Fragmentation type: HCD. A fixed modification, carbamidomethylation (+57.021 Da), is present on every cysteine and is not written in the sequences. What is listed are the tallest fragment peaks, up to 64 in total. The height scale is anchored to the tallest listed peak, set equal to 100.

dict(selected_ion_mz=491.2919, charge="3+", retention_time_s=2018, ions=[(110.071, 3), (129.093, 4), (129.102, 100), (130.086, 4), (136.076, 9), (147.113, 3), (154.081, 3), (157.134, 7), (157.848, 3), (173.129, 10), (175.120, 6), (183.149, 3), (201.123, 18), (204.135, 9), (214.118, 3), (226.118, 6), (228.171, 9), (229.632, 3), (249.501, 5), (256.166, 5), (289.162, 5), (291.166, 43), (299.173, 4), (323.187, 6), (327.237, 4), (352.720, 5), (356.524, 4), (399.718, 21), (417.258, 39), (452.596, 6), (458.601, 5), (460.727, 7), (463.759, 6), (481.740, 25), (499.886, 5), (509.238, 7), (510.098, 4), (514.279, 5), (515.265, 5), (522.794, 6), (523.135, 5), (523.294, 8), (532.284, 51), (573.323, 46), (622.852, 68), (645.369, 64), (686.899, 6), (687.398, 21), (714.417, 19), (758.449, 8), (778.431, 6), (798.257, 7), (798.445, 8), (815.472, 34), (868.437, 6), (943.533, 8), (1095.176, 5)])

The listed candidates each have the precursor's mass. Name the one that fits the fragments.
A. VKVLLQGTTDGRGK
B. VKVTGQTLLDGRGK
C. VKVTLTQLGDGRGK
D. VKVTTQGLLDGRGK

Candidate D. Number of matched b and y ions: 9 for A, 14 for B, 10 for C and 16 for D.

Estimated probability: 99%
Fragment annotation: {"147.113": "y1", "204.135": "y2", "417.258": "y4", "532.284": "y5", "645.369": "y6", "323.187": "y6++", "758.449": "y7", "815.472": "y8", "943.533": "y9", "522.794": "y10++", "573.323": "y11++", "622.852": "y12++", "686.899": "y13++", "228.171": "b2", "327.237": "b3", "714.417": "b7", "129.102": "y1-H2O", "130.086": "y1-NH3", "514.279": "y5-H2O", "798.445": "y8-NH3", "463.759": "y9-NH3++", "256.166": "b5-H2O++", "173.129": "int VT-CO", "201.123": "int VT", "299.173": "int QGL"}